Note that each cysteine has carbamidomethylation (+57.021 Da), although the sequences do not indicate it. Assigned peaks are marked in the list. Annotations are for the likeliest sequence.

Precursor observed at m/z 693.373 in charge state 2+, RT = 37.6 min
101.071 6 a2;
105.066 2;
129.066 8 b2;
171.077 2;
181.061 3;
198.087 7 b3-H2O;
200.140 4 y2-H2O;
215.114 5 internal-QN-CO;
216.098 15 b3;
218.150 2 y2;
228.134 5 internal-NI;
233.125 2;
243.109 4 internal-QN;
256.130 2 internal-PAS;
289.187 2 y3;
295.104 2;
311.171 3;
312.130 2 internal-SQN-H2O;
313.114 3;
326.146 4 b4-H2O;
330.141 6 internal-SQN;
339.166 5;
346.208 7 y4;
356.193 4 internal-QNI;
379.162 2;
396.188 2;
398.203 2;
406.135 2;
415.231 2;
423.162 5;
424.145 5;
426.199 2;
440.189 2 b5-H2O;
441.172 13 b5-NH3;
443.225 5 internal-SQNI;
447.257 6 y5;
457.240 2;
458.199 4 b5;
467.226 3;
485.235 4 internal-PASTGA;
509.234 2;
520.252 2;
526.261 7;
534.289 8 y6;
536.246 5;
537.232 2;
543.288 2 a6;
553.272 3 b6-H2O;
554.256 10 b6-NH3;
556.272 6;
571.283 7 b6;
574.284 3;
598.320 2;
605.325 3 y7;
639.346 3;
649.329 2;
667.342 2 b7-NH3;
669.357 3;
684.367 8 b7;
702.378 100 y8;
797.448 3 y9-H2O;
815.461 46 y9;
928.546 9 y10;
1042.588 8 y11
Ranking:
1) GASQNIIPASTGAAK, 0.99
Share of listed intensity explained: 79%
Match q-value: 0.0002
Source protein: Glyceraldehyde-3-phosphate dehydrogenase (GAPDH, A0A671X8D7)
Position in protein: 254-268
Taxon: Sparus aurata
Precursor neutral mass: 1384.731 Da
Order not shown by the fragments: G1-A2, A14-K15

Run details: Species: Sparus aurata. The enzyme used for digestion was trypsin. Measured on Q Exactive.